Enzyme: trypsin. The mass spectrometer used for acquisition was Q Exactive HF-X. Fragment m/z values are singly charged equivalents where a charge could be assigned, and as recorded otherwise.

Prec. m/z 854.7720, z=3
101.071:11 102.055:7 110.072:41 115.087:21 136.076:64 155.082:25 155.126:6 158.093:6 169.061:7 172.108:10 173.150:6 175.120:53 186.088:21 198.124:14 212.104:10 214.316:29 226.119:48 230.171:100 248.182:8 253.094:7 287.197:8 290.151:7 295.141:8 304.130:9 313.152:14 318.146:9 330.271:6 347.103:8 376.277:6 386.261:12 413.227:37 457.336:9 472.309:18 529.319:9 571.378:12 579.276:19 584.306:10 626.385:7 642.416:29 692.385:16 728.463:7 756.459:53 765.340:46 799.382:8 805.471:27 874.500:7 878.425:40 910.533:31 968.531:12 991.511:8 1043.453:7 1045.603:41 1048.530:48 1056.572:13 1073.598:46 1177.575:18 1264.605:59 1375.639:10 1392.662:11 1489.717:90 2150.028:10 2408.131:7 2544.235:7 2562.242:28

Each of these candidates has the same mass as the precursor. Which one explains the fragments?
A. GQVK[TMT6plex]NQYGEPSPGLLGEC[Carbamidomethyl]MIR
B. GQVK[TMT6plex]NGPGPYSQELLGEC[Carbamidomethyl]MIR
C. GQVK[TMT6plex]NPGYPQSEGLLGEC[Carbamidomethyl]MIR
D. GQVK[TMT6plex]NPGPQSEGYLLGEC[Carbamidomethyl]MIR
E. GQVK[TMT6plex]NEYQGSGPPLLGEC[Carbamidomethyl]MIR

Chosen: C (GQVK[TMT6plex]NPGYPQSEGLLGEC[Carbamidomethyl]MIR). The b and y ion matches total 9 for A, 9 for B, 15 for C, 9 for D and 8 for E.

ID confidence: 0.99
Identified fragments: {"imm. Q": 101.071, "imm. E": 102.055, "imm. Y": 136.076, "internal-PG": 155.082, "a2+": 158.093, "b2-NH3+": 169.061, "y1+": 175.120, "b2+": 186.088, "internal-PQ-CO": 198.124, "internal-NP": 212.104, "internal-PQ": 226.119, "intact tag": 230.171, "internal-PQS-H2O": 295.141, "internal-PQS": 313.152, "internal-PGY": 318.146, "internal-GEC[Carbamidomethyl]": 347.103, "internal-VK[TMT6plex]": 457.336, "internal-K[TMT6plex]N": 472.309, "internal-VK[TMT6plex]N": 571.378, "y4+": 579.276, "internal-K[TMT6plex]NPG": 626.385, "b4+": 642.416, "a5+": 728.463, "b5+": 756.459, "y6+": 765.340, "y7+": 878.425, "b7+": 910.533, "y8+": 991.511, "a8+": 1045.603, "y9+": 1048.530, "b8-NH3+": 1056.572, "b8+": 1073.598, "y10+": 1177.575, "y11+": 1264.605, "y12-NH3+": 1375.639, "y12+": 1392.662, "y13+": 1489.717}